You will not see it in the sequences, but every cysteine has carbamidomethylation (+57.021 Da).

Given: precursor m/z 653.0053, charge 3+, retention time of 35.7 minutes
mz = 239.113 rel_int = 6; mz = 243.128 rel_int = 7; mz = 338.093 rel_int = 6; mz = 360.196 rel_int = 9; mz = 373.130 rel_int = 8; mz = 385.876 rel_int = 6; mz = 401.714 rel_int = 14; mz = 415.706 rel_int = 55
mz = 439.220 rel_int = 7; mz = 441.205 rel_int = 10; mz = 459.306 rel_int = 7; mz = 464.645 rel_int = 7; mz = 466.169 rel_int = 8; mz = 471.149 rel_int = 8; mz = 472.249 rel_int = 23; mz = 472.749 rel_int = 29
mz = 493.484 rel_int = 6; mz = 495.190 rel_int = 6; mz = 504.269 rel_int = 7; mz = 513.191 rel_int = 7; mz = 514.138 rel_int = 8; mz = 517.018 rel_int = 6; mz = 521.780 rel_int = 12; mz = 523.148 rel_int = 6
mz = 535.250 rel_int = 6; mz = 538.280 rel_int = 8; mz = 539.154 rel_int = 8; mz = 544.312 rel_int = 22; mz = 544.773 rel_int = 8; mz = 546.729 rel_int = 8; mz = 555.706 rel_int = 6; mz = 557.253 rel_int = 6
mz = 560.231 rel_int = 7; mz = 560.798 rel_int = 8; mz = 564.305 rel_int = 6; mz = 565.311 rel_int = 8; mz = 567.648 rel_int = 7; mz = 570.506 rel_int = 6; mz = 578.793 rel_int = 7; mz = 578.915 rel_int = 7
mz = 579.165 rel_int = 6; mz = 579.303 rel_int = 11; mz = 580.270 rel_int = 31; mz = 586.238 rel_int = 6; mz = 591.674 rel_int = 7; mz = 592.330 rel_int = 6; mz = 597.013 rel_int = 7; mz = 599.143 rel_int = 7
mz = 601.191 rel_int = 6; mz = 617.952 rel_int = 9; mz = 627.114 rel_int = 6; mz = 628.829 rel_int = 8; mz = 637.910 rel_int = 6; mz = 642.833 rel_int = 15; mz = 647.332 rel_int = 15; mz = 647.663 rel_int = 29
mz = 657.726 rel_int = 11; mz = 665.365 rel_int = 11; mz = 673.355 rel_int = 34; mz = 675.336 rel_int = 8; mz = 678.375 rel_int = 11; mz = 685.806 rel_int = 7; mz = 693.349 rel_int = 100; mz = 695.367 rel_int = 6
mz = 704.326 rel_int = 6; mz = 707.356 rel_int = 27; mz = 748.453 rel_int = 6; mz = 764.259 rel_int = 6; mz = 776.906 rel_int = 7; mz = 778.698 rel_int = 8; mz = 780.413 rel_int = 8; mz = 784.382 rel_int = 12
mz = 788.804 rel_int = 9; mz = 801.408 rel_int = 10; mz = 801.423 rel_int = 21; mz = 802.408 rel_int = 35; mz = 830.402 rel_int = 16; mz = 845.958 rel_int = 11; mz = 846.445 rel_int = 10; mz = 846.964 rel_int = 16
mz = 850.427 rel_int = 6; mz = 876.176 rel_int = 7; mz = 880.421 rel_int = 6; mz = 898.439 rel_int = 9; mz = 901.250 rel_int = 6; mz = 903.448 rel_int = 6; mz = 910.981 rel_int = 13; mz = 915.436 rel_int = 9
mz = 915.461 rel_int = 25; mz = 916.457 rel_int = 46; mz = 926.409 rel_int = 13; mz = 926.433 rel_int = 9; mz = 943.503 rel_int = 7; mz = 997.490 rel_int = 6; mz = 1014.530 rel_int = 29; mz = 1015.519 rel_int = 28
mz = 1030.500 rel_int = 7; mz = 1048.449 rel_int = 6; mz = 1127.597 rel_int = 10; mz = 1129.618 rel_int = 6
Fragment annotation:
* 360.20 = y(3)+
* 544.31 = y(5)+
* 673.36 = y(6)+
* 801.42 = y(7)+
* 915.46 = y(8)+
* 1014.53 = y(9)+
* 1127.60 = y(10)+
* 564.31 = y(10)++
* 845.96 = y(15)++
* 580.27 = b(5)+
* 693.35 = b(6)+
* 830.40 = b(7)+
* 415.71 = b(7)++
* 943.50 = b(8)+
* 472.25 = b(8)++
* 521.78 = b(9)++
* 578.79 = b(10)++
* 642.83 = b(11)++
* 707.36 = b(12)++
* 784.38 = y(7)-NH3+
* 898.44 = y(8)-NH3+
* 997.49 = y(9)-NH3+
* 780.41 = y(14)-H2O++
* 675.34 = b(6)-H2O+
* 239.11 = a(2)+
* 802.41 = a(7)+
* 647.33 = parent-NH3+++
* 647.66 = parent-NH3+++ iso1
Possible sequences:
* HELEALHLVNQEALNAR, confident, 99%
PTMs: none | Elemental formula: C84H137N27O27 | Precursor mass error: -12.1 ppm | Share of listed intensity explained: 48% | Measured neutral mass: 1955.994 Da | Order not fixed by the main ion series: H1-E2, L3-A5, A13-L14, N15-R17

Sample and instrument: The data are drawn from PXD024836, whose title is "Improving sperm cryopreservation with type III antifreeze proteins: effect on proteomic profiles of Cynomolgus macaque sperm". Experimental condition: organism: Macaca fascicularis; material: sperm. The peptides result from digestion with trypsin. The data come from timsTOF Pro.